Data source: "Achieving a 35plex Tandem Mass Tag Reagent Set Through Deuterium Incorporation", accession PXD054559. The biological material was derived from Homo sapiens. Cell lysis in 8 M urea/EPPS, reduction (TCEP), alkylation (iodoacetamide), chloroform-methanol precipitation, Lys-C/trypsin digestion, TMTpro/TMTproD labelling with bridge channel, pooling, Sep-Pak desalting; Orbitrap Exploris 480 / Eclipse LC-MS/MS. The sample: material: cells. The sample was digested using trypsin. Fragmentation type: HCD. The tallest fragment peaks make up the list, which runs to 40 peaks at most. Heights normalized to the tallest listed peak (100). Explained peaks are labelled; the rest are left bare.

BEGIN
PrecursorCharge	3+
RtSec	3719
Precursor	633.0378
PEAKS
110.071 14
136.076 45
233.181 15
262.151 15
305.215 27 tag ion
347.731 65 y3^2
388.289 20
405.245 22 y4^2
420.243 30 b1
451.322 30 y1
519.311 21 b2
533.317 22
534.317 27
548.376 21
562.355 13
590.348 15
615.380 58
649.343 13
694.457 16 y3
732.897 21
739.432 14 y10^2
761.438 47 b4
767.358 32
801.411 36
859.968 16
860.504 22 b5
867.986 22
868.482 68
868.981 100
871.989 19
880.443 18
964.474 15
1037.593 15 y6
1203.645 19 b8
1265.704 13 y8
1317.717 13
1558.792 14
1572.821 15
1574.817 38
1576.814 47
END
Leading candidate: (+304.21)-DVLEVLDDSRK(+304.21)
P(correct): 99%
Modified residues: a TMTpro tag on the N-terminus and a TMTpro tag on K11; Formula: C70[13C]14H143N17[15N]4O27; Mass error: +5.4 ppm; Source protein: Epidermal growth factor receptor kinase substrate 8-like protein 1 (EPS8L1, Q8TE68); Precursor neutral mass: 1896.092 Da